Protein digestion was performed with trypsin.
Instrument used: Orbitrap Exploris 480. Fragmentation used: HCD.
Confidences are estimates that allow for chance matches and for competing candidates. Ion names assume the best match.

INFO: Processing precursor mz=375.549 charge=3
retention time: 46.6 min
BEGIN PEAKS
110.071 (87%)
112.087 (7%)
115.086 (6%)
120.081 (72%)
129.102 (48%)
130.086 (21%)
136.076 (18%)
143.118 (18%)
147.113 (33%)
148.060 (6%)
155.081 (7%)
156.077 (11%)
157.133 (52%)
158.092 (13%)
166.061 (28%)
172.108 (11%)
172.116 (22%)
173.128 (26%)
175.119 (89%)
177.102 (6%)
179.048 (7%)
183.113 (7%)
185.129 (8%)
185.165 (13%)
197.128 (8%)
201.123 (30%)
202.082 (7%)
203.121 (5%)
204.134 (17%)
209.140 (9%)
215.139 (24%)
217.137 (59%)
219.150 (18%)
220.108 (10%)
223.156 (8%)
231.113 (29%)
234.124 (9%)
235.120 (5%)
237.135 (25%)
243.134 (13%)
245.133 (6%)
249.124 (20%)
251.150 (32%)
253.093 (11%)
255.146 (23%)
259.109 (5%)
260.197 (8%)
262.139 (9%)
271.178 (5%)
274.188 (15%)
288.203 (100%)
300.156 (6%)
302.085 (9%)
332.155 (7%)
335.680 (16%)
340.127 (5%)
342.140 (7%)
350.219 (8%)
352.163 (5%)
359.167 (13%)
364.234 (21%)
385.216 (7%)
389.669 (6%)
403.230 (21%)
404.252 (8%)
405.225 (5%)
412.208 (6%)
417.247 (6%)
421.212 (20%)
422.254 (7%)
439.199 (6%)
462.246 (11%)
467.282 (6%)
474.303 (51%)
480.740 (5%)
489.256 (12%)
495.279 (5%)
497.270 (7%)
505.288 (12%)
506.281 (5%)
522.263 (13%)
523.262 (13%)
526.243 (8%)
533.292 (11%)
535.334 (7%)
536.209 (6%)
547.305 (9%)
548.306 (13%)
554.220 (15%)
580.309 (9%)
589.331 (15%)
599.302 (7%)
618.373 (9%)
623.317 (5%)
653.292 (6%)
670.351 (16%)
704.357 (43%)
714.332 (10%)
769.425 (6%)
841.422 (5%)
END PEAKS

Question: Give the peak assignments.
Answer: 147.11 = y1 +K; 204.13 = y2 +G; 404.25 = y4 +TV; 533.29 = y5 +E; 670.35 = y6 +H; 335.68 = y6++; 769.43 = y7 +V; 385.22 = y7++; 506.28 = y9++ +EL; 243.13 = b2 +IE; 129.10 = y1-H2O; 130.09 = y1-NH3; 497.27 = y9-H2O++; 215.14 = a2; 110.07 = imm. H

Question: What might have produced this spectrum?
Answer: IELVHETVGK
Certainty: 99%